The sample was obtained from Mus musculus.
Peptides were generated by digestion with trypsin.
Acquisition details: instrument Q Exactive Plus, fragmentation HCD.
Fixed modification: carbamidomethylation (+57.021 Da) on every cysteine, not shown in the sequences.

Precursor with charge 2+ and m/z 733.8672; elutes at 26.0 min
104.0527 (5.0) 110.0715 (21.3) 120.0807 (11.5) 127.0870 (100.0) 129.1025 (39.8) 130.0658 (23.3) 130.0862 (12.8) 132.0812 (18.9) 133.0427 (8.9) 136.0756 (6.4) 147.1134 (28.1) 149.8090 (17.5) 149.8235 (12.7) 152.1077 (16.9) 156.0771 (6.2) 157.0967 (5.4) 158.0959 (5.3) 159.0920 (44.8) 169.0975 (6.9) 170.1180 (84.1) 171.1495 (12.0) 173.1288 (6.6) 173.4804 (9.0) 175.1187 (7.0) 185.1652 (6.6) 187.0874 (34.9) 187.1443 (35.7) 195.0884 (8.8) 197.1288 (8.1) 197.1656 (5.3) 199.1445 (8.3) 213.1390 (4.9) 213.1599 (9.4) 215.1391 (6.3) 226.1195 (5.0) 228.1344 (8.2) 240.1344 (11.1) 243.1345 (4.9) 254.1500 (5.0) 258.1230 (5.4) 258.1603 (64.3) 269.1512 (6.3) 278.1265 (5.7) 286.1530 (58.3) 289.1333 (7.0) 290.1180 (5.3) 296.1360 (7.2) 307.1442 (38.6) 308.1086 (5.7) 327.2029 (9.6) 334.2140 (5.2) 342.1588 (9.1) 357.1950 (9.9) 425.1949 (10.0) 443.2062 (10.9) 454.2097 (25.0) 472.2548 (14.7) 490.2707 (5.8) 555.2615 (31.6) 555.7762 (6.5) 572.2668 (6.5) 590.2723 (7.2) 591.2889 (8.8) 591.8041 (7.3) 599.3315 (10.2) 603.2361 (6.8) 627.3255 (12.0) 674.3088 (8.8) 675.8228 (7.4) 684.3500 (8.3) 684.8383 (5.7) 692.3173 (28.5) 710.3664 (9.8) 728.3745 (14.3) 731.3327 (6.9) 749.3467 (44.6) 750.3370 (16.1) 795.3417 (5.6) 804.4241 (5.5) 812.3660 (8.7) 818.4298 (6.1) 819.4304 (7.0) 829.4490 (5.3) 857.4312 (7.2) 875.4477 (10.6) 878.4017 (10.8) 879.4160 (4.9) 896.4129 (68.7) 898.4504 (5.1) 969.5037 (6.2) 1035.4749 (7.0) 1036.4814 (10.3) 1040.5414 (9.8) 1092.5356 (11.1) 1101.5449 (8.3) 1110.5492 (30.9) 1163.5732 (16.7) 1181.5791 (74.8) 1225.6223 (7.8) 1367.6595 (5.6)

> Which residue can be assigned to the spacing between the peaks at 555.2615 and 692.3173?
The spacing of 137.0558 matches histidine (H), whose residue mass is 137.0589.

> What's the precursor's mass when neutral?
The m/z less the proton mass (1.00728), all multiplied by 2, is 1465.720 Da.

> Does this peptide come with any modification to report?
Yes, hydroxyisobutyrylation on K4.

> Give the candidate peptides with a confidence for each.
VWAK(hib)FGHTFCK 90%

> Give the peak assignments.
{"110.0715": "imm(H)", "120.0807": "imm(F)", "129.1025": "y1-H2O", "130.0862": "y1-NH3", "133.0427": "imm(C(cam))", "147.1134": "y1", "159.0920": "imm(W)", "195.0884": "int GH", "258.1230": "int WA", "258.1603": "a2", "278.1265": "int GHT-H2O", "286.1530": "b2", "289.1333": "y2-H2O", "290.1180": "y2-NH3", "296.1360": "int GHT", "307.1442": "y2", "308.1086": "int FC", "342.1588": "int FGH", "357.1950": "b3", "443.2062": "int FGHT", "454.2097": "y3", "472.2548": "int WAK(hib)", "490.2707": "int AK(hib)FG", "555.2615": "y4", "555.7762": "y8++", "591.2889": "y9++", "674.3088": "y5-H2O", "675.8228": "y10-NH3++", "692.3173": "y5", "731.3327": "y6-H2O", "749.3467": "y6", "878.4017": "y7-H2O", "896.4129": "y7", "1092.5356": "y8-H2O", "1110.5492": "y8", "1163.5732": "y9-H2O", "1181.5791": "y9", "1367.6595": "y10"}

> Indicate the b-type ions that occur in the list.
b2 and b3.